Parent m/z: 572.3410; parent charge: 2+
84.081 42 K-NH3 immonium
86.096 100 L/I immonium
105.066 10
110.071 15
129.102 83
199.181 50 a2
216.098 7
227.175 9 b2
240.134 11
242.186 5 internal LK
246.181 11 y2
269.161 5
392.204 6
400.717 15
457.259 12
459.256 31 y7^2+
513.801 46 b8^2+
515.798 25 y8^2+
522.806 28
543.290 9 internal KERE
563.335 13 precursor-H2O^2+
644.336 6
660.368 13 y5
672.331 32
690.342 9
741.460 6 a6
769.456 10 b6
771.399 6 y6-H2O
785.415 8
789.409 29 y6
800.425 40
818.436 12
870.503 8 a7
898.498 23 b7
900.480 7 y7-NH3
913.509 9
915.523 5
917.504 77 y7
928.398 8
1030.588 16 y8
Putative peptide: LLKEREEKV 99%
Modified residues: none
Monoisotopic mass: 1142.6659 Da
Mass error: +1.3 ppm
Species: Homo sapiens
Measured neutral mass: 1142.667 Da
Residues whose order the peaks leave open: R5-E6

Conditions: The sample material stems from Homo sapiens. HLA-I complexes from SK-N-MC/HLA-A*02:01 cells were immunoprecipitated (bb7.2 then w6/32) and acid-eluted. Peptides were fractionated on monolithic C18 RP-HPLC into pools, then analysed label-free on an Orbitrap Fusion. The sample: run type: fraction series; strain: SK-N-MC expressing HLA-A*02:01; material: cells; health: Ewing sarcoma; treatment: interferon gamma; dose: 100 IU/mL; time: 24 h; extract: HLA class I peptides (bb7.2 immunoprecipitation); fraction: 1. No digest: the peptides were measured without adding a protease. Instrument used: Orbitrap Fusion. Fragmentation used: HCD.